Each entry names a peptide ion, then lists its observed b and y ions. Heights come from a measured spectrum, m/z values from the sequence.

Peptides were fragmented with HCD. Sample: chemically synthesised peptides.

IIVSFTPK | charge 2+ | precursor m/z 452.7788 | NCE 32
147.113 <85> [y1]
227.175 <448> [b2]
244.166 <755> [y2]
290.160 <25> [y5^2]
326.244 <10> [b3]
345.213 <117> [y3]
396.237 <25> [y7^2]
492.282 <43> [y4]
579.314 <244> [y5]
678.382 <999> [y6]
791.466 <207> [y7]

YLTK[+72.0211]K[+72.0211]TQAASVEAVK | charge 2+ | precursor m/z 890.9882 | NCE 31
147.113 <254> [y1]
246.181 <173> [y2]
277.155 <439> [b2]
317.218 <226> [y3]
378.202 <123> [b3]
446.261 <261> [y4]
545.329 <93> [y5]
575.311 <24> [b9^2]
578.318 <116> [b4]
618.827 <25> [b10^2]
632.361 <312> [y6]
668.361 <9> [b11^2]
702.391 <219> [y12^2]
703.398 <261> [y7]
752.914 <36> [y13^2]
768.401 <28> [b13^2]
774.436 <317> [y8]
778.435 <37> [b5]
809.457 <35> [y14^2]
879.482 <42> [b6]
902.494 <180> [y9]
1003.542 <999> [y10]
1007.541 <35> [b7]
1149.615 <10> [b9]
1203.658 <565> [y11]
1403.774 <49> [y12]
1464.758 <22> [b12]
1504.822 <90> [y13]

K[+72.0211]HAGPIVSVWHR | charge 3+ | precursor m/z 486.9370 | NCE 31
156.593 <6> [y2^2]
175.119 <272> [y1]
233.624 <14> [b4^2]
249.632 <120> [y3^2]
282.150 <172> [b5^2]
299.166 <39> [y4^2]
312.178 <186> [y2]
338.182 <250> [b2]
338.692 <37> [b6^2]
342.682 <117> [y5^2]
388.227 <42> [b7^2]
392.217 <42> [y6^2]
409.219 <96> [b3]
431.743 <60> [b8^2]
466.241 <317> [b4]
497.285 <42> [y8^2]
498.257 <711> [y3]
525.796 <21> [y9^2]
561.314 <6> [y10^2]
563.294 <86> [b5]
574.317 <11> [b10^2]
597.326 <264> [y4]
629.844 <17> [y11^2]
676.378 <750> [b6]
684.358 <999> [y5]
775.446 <93> [b7]
783.426 <310> [y6]
862.478 <70> [b8]
896.510 <28> [y7]
961.547 <19> [b9]
993.563 <6> [y8]
1050.584 <7> [y9]
1121.621 <2> [y10]
1147.626 <11> [b10]

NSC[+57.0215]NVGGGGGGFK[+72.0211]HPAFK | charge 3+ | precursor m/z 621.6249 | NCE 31
147.113 <468> [y1]
183.113 <29> [y3^2]
202.082 <269> [b2]
294.181 <195> [y2]
300.169 <46> [y5^2]
362.113 <4> [b3]
365.218 <76> [y3]
400.227 <50> [y6^2]
462.271 <793> [y4]
473.761 <28> [y7^2]
502.272 <86> [y8^2]
530.782 <81> [y9^2]
559.293 <125> [y10^2]
587.804 <164> [y11^2]
599.330 <220> [y5]
616.315 <223> [y12^2]
632.246 <91> [b6]
644.825 <999> [y13^2]
689.267 <31> [b7]
694.359 <131> [y14^2]
746.289 <3> [b8]
751.381 <143> [y15^2]
799.446 <124> [y6]
858.881 <4> [b17^2]
946.515 <64> [y7]
1003.536 <74> [y8]
1060.557 <28> [y9]
1117.579 <24> [y10]
1174.600 <34> [y11]
1231.622 <41> [y12]
1288.643 <159> [y13]
1387.712 <21> [y14]

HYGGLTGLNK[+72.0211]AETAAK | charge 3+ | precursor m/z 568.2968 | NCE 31
147.113 <999> [y1]
218.150 <264> [y2]
289.187 <238> [y3]
295.661 <14> [y6^2]
301.130 <726> [b2]
343.666 <11> [b7^2]
358.151 <96> [b3]
390.235 <293> [y4]
395.719 <139> [y7^2]
415.172 <283> [b4]
452.740 <80> [y8^2]
519.277 <552> [y5]
528.257 <334> [b5]
557.288 <214> [b10^2]
590.314 <859> [y6]
629.304 <171> [b6]
657.328 <220> [b12^2]
686.326 <883> [b7]
743.370 <75> [b14^2]
778.889 <55> [b15^2]
790.430 <216> [y7]
799.410 <380> [b8]
904.473 <531> [y8]
913.453 <201> [b9]
1017.557 <62> [y9]
1074.579 <11> [y10]
1113.569 <8> [b10]

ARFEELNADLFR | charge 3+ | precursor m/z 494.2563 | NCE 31
175.119 <259> [y1]
228.146 <121> [b2]
317.153 <31> [b5^2]
322.187 <291> [y2]
368.193 <12> [y6^2]
375.214 <62> [b3]
424.735 <15> [y7^2]
430.717 <15> [b7^2]
435.271 <655> [y3]
466.235 <66> [b8^2]
504.257 <255> [b4]
550.298 <501> [y4]
621.336 <493> [y5]
633.299 <999> [b5]
735.378 <468> [y6]
746.383 <332> [b6]
848.462 <30> [y7]
860.426 <150> [b7]
1046.490 <45> [b9]
1159.574 <7> [b10]

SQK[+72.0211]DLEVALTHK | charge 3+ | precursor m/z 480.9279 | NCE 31
147.113 <999> [y1]
216.098 <34> [b2]
284.172 <117> [y2]
285.174 <39> [y5^2]
385.219 <111> [y3]
399.229 <67> [y7^2]
472.240 <77> [b8^2]
498.303 <109> [y4]
531.241 <175> [b4]
569.341 <317> [y5]
579.306 <34> [b10^2]
613.343 <133> [y10^2]
644.325 <64> [b5]
668.409 <72> [y6]
773.368 <99> [b6]
797.452 <108> [y7]
910.536 <43> [y8]
1056.557 <16> [b9]

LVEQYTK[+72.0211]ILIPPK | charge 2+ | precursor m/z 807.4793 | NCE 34
147.113 <116> [y1]
213.160 <139> [b2]
244.166 <315> [y2]
341.218 <999> [y3]
342.202 <13> [b3]
454.302 <37> [y4]
470.261 <17> [b4]
567.386 <16> [y5]
633.324 <15> [b5]
680.471 <23> [y6]
734.372 <32> [b6]
934.488 <31> [b7]
981.634 <35> [y8]
1047.572 <19> [b8]
1144.698 <44> [y9]
1272.756 <16> [y10]
1401.799 <23> [y11]

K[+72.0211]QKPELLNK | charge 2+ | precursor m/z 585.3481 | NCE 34
147.113 <999> [y1]
261.156 <734> [y2]
329.182 <864> [b2]
374.240 <230> [y3]
398.732 <131> [b6^2]
457.277 <139> [b3]
487.324 <262> [y4]
683.372 <206> [b5]
713.419 <967> [y6]
796.456 <403> [b6]
841.514 <560> [y7]
909.540 <325> [b7]
969.573 <82> [y8]
1023.583 <158> [b8]